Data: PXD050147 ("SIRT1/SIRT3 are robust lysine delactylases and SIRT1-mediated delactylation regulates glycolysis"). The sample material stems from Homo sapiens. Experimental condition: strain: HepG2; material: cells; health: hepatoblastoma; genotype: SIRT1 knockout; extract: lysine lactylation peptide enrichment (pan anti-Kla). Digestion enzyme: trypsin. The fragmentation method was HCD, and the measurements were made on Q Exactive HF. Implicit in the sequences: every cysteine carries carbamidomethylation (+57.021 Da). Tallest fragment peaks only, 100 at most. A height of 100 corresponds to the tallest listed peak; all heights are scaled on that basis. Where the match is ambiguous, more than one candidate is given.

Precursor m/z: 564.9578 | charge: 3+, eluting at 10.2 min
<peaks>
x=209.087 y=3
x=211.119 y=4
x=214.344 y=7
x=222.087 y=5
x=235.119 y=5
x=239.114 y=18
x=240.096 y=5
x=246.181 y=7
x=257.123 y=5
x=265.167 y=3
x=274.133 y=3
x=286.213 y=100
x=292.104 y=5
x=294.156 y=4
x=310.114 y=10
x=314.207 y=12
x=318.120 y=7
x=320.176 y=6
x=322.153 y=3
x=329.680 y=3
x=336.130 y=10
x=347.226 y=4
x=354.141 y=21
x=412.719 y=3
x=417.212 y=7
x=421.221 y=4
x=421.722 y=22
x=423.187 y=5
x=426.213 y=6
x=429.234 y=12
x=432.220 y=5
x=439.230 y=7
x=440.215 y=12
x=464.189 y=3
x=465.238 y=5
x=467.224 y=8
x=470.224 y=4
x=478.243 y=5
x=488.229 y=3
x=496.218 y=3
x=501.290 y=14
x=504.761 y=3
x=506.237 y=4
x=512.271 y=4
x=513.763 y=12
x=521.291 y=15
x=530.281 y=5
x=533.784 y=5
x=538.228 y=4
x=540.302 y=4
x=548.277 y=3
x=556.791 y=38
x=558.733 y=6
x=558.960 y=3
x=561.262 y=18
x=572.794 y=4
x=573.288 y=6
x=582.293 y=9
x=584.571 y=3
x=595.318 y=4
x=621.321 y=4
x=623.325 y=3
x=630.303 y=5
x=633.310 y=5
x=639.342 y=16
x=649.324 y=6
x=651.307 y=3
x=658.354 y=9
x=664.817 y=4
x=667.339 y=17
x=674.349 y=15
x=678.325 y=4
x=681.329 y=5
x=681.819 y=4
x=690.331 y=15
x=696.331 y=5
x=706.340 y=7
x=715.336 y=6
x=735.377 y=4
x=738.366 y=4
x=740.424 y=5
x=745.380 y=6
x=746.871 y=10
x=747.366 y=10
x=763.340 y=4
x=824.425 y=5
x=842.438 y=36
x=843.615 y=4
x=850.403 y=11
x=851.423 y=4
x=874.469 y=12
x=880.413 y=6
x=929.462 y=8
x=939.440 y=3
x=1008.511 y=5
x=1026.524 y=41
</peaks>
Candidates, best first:
#1 K[Lactyl]IDTHPSPSHSSTVK, moderate
Peak identities: int TH-CO 211.119; int HP 235.119; int TH 239.114; y2+ 246.181; a2+ 286.213; b2+ 314.207; int HPS 322.153; y6++ 329.680; int DTH-H2O 336.130; y3+ 347.226; int DTH 354.141; y8-H2O++ 412.719; b7-H2O++ 417.212; y8++ 421.722; b7++ 426.213; b3+ 429.234; y9++ 465.238; int IDTH 467.224; int PSHSS 496.218; y10-H2O++ 504.761; int PSPSH 506.237; b4-H2O+ 512.271; y10++ 513.763; y5+ 521.291; b4+ 530.281; y11-H2O++ 573.288; y11++ 582.293; b11++ 630.303; a5+ 639.342; b5-H2O+ 649.324; y6+ 658.354; b12-H2O++ 664.817; b5+ 667.339; y13-H2O++ 681.329; y13-NH3++ 681.819; y13++ 690.331; b13-H2O++ 715.336; y14-NH3++ 738.366; y7+ 745.380; y14++ 746.871; b6-NH3+ 747.366; y8-H2O+ 824.425; y8+ 842.438; b7+ 851.423; y9+ 929.462; y10-H2O+ 1008.511; y10+ 1026.524